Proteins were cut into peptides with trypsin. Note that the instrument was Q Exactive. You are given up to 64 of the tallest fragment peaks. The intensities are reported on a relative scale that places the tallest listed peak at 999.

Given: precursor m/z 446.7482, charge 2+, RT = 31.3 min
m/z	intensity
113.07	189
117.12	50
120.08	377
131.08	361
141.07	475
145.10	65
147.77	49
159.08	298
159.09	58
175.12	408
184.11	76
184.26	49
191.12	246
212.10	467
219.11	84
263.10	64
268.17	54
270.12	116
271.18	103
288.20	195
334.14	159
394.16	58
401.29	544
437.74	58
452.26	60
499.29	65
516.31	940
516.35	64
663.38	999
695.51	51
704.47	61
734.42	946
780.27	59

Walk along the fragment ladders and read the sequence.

Precursor at m/z 446.7482 and 2+, hence neutral mass 891.482 Da.

Beginning at water plus a proton (19.018), read the y ions from the C-terminus:
y1 175.12: +156.10 = R
y2 288.20: +113.08 = L/I
y3 401.29: +113.09 = L/I
y4 516.31: +115.02 = D
y5 663.38: +147.07 = F
y6 734.42: +71.04 = A
From the end of the y ladder to the whole peptide (MH+): 158.07 = a gap, perhaps A + S, or G + T

Putting the steps together: (158.07 Da)AFDLLR. This is not a full sequence. L is written for L/I.

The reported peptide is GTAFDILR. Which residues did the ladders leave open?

GT accounts for the 158.07 gap (calc. 158.069).
Whole peptide: calculated 891.481 Da, measured 891.482.

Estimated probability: 99%
Fragment annotation: 663.38 y5; 734.42 y6; 516.31 y4; 401.29 y3; 141.07 b2-H2O; 212.10 b3-H2O; 175.12 y1; 120.08 imm. F; 131.08 a2; 159.08 b2; 191.12 AF-CO internal; 288.20 y2; 334.14 AFD internal; 271.18 y2-NH3; 219.11 AF internal; 499.29 y4-NH3; 263.10 FD internal; 437.74 parent-H2O 2+